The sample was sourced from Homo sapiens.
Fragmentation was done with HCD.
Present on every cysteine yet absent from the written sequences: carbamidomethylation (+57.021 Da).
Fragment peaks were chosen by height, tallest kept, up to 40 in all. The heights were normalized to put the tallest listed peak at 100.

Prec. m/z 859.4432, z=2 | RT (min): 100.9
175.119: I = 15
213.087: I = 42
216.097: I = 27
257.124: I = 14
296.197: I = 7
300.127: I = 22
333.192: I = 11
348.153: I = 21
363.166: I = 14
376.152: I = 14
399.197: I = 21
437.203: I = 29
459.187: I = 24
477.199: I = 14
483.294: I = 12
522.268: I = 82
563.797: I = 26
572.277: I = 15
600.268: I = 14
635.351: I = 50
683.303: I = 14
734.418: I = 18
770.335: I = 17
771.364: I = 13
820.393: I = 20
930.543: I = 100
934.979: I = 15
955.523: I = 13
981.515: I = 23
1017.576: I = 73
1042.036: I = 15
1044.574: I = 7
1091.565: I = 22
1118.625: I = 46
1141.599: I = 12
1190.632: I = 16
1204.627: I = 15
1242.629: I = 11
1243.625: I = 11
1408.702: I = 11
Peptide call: [Gln->pyro-Glu]-QLPDYTSPVVLPYSR - 99%
Modified residues: cyclisation to pyroglutamate on the N-terminus
Chemical formula: C80H120N18O24
Calculated monoisotopic mass: 1716.8723 Da
Intensity explained: 59%
Cleavages seen: 8 of 14
Protein match: Developmentally-regulated GTP-binding protein 1 (DRG1, Q9Y295)
Measured neutral mass: 1716.872 Da
Residues whose order the peaks leave open: Q1-D4, P8-V9, P12-S14
Annotation: 175.12 [y1], 522.27 [y4], 635.35 [y5], 734.42 [y6], 930.54 [y8], 1017.58 [y9], 1118.63 [y10], 437.20 [b4], 600.27 [b5], 683.30 [b6-H2O], 770.34 [b7-H2O], 213.09 [int PD], 296.20 [int PVV], 348.15 [int PYS], 376.15 [int PDY], 477.20 [int PDYT]